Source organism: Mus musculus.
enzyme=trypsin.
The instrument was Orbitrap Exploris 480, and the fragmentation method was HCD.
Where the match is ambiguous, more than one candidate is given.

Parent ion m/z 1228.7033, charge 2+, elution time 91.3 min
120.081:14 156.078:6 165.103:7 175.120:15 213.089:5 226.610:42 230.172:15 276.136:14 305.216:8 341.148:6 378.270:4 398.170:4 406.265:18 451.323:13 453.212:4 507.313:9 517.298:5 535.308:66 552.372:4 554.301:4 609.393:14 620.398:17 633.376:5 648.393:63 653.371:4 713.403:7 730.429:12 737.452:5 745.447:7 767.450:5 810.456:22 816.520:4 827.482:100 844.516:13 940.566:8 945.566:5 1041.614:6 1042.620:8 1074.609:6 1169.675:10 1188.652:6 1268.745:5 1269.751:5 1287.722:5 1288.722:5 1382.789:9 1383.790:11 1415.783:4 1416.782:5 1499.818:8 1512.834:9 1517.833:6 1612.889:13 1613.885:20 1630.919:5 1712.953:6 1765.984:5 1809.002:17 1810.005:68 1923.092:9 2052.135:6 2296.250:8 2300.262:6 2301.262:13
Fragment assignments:
y1 175.12
y5 633.38
y6 730.43
y7 827.48
y8 940.57
y9 1041.61
y10 1169.68
y11 1268.75
y12 1382.79
y14 1612.89
y16 1809.00
b1 406.27
b2 535.31
b3 648.39
b4 745.45
b5 844.52
b6 945.57
b7 1074.61
b8 1188.65
b9 1287.72
b10 1415.78
y6-NH3 713.40
y7-NH3 810.46
b2-H2O 517.30
a1 378.27
a2 507.31
a3 620.40
a5 816.52
int(PPPYV) 554.30
int(PPPYVV) 653.37
intact tag 305.22
y9 isotope 1042.62
y11 isotope 1269.75
b9 isotope 1288.72
y12 isotope 1383.79
b10 isotope 1416.78
y14 isotope 1613.89
Peptide candidates:
1. [TMTpro]-TELPVTENVQTIPPPYVVR - 0.99
Modifications: a TMTpro tag on the N-terminus | Molecular formula: C106[13C]7H183N25[15N]2O33 | Error: +11.1 ppm | Bonds covered: 15 of 18 | Protein's organism: Mus musculus | Measured neutral mass: 2455.392 Da